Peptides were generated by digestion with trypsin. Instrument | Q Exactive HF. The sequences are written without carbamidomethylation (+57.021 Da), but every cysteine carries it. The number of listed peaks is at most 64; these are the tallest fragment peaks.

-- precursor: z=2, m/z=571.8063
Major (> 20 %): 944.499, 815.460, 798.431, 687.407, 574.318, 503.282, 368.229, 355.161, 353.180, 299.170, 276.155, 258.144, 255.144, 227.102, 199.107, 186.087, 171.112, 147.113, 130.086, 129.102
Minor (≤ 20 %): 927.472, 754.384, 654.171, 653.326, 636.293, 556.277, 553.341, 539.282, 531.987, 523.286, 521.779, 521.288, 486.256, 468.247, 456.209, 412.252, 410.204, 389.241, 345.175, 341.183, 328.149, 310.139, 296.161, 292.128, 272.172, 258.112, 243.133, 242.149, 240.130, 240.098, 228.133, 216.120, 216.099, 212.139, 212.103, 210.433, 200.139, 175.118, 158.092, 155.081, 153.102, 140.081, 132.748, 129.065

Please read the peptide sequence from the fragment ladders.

A precursor at m/z 571.8063 with charge 2+ means a neutral mass of 1141.598 Da.

Take water plus a proton (19.018) as the start and read the y series from the C-terminus:
y1 147.113: +128.095 = K
y2 276.155: +129.042 = E
y3 389.241: +113.086 = L/I
y4 503.282: +114.041 = N
y5 574.318: +71.036 = A
y6 687.407: +113.089 = L/I
y7 815.460: +128.053 = Q
y8 944.499: +129.039 = E
Remainder from the last y ion to MH+: 198.11 = perhaps P + T (order unknown)

b series, reading in from the N-terminus, initial value a proton (1.007):
b2 199.107: +198.100 = perhaps P + T (order unknown)
b3 328.149: +129.042 = E
b4 456.209: +128.060 = Q

Together the steps give [198.100]EQLANLEK, with each open stretch written as its mass. Read L as L or I.

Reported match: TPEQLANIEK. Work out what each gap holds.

- TP: calculated 198.100, observed 198.100
Its calculated mass is 1141.598 Da, and the precursor gives 1141.598.

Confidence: 0.99
Explained peaks: {"129.102": "y1-18", "130.086": "y1-17", "147.113": "y1", "158.092": "int. AN-28", "171.112": "a2", "186.087": "int. AN", "199.107": "b2", "200.139": "int. NI-28", "227.102": "int. PE", "228.133": "int. NI", "242.149": "int. QL", "243.133": "int. IE", "258.144": "y2-18", "276.155": "y2", "299.170": "int. LAN", "310.139": "b3-18", "328.149": "b3", "355.161": "int. PEQ", "389.241": "y3", "412.252": "int. LANI", "456.209": "b4", "468.247": "int. PEQL", "486.256": "y4-17", "503.282": "y4", "521.288": "y9^2", "539.282": "int. PEQLA", "574.318": "y5", "653.326": "int. PEQLAN", "687.407": "y6", "798.431": "y7-17", "815.460": "y7", "927.472": "y8-17", "944.499": "y8"}